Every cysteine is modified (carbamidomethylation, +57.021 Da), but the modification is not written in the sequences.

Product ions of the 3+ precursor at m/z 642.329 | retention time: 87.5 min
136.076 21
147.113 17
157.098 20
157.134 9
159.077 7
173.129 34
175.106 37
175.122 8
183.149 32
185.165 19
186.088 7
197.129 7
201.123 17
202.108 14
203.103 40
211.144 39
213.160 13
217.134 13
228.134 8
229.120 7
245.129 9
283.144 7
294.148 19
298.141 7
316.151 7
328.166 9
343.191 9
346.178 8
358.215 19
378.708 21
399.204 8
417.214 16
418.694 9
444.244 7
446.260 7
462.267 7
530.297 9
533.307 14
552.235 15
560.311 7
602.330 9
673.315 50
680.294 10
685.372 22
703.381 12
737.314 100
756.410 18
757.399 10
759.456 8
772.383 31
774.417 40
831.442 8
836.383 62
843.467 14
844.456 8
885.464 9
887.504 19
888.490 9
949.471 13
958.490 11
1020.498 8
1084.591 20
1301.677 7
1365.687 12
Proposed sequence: TTPIFPFTAIVGQEEM(ox)K
Reliability: secure
Elemental formula: C88H137N19O27S
Bonds covered: 10 of 16
Protein match: Mg-protoporphyrin IX chelatase (chlI, D1J7A0)
Precursor neutral mass: 1923.965 Da
Assigned peaks: {"147.113": "y1", "175.106": "a2", "203.103": "b2", "294.148": "y2", "328.166": "internal PFT-H2O", "346.178": "internal PFT", "358.215": "internal PIF", "417.214": "internal PFTA", "418.694": "y7^2+", "530.297": "internal PFTAI", "552.235": "y4", "560.311": "b5", "673.315": "y6-CH4SO", "680.294": "y5", "703.381": "internal PIFPFT", "737.314": "y6", "772.383": "y7-CH4SO", "836.383": "y7", "885.464": "y8-CH4SO", "949.471": "y8", "1020.498": "y9", "1301.677": "y12-CH4SO"}

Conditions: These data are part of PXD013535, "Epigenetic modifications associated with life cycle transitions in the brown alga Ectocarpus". The biological material was derived from Ectocarpus siliculosus. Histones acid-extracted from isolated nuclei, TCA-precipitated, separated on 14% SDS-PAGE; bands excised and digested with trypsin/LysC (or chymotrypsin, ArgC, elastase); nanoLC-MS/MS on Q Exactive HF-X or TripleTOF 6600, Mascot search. Recorded for this sample: strain: Ec32; material: histones from isolated nuclei; extract: acid-extracted histones, SDS-PAGE gel band, protease digest. Proteins were cut into peptides with trypsin. MS2 spectra: HCD, acquired on Q Exactive HF-X.